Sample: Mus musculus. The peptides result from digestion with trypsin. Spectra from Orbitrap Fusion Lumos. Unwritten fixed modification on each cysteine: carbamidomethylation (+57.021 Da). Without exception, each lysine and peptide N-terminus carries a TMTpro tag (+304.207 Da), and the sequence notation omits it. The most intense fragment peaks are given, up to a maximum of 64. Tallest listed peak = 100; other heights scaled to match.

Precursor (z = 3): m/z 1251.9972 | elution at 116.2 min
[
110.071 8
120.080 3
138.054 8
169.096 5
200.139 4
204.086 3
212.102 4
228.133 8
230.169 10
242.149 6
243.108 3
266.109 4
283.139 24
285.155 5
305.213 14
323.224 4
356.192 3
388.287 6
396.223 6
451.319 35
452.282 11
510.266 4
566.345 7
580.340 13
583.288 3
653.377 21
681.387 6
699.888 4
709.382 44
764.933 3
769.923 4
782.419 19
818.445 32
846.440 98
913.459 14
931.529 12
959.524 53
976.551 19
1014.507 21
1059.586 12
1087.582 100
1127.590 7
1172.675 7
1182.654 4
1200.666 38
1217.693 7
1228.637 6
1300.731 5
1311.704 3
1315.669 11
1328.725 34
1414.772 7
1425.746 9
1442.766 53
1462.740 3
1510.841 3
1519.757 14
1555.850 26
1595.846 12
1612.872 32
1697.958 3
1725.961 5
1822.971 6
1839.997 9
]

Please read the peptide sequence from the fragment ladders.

The precursor at m/z 1251.9972, charge 3+, has a neutral mass of 3752.970 Da.

y ladder from the C-terminus, baseline water + proton = 19.018:
y1 451.319: +432.301 = K(+304.21)
y2 566.345: +115.026 = D
y3 653.377: +87.032 = S
y4 782.419: +129.042 = E
y5 913.459: +131.040 = M
y6 1014.507: +101.048 = T
y7 1127.590: +113.083 = L/I
y8 1228.637: +101.047 = T
y9 1315.669: +87.032 = S
y10 1462.740: +147.071 = F
y11 1519.757: +57.017 = G
Subtract the last y ion from the whole peptide (MH+): 2234.22 = an unassigned stretch

With a proton (1.007) as the starting point, the b ladder from the N-terminus reads:
b1 452.282: +451.275 = F with the terminal +304.21
b2 580.340: +128.058 = Q
b3 709.382: +129.042 = E
b4 846.440: +137.058 = H
b5 959.524: +113.084 = L/I
b6 1087.582: +128.058 = Q
b7 1200.666: +113.084 = L/I
b8 1328.725: +128.059 = Q
b9 1442.766: +114.041 = N
b10 1555.850: +113.084 = L/I
b11 1612.872: +57.022 = G
b12 1725.961: +113.089 = L/I
b13 1839.997: +114.036 = N

Between the cleavages of b 1839.997 and y 1519.757, by the precursor mass: 395.23 = an unassigned stretch

Combined: FQEHLQLQNLGLN[395.23]GFSTLTMESDK. These steps give only the mass of each gap. L is written for L/I.

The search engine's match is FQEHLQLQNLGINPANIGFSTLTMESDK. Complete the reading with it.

The gap of 395.23 is PANI, calculated 395.217.
Calculated mass 3752.969 Da; observed 3752.970 Da.

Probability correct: 99%
Labelled peaks: 451.32 = y1, 566.35 = y2, 653.38 = y3, 782.42 = y4, 913.46 = y5, 1014.51 = y6, 1127.59 = y7, 1228.64 = y8, 1315.67 = y9, 1462.74 = y10, 1519.76 = y11, 452.28 = b1, 580.34 = b2, 709.38 = b3, 846.44 = b4, 959.52 = b5, 1087.58 = b6, 1200.67 = b7, 1328.73 = b8, 1442.77 = b9, 1555.85 = b10, 1612.87 = b11, 1725.96 = b12, 1840.00 = b13, 1182.65 = b7-H2O, 1311.70 = b8-NH3, 1425.75 = b9-NH3, 769.92 = b10-NH3^2, 1595.85 = b11-NH3, 1822.97 = b13-NH3, 681.39 = a3, 818.45 = a4, 931.53 = a5, 1059.59 = a6, 1172.68 = a7, 1300.73 = a8, 1414.77 = a9, 1697.96 = a12, 169.10 = internal PA, 200.14 = internal NL-CO, 212.10 = internal NP, 228.13 = internal NL, 242.15 = internal LQ, 243.11 = internal QN, 283.14 = internal NPA, 285.16 = internal NLG, 356.19 = internal LQN, 396.22 = internal INPA, 110.07 = H immonium, 120.08 = F immonium, 305.21 = cleaved tag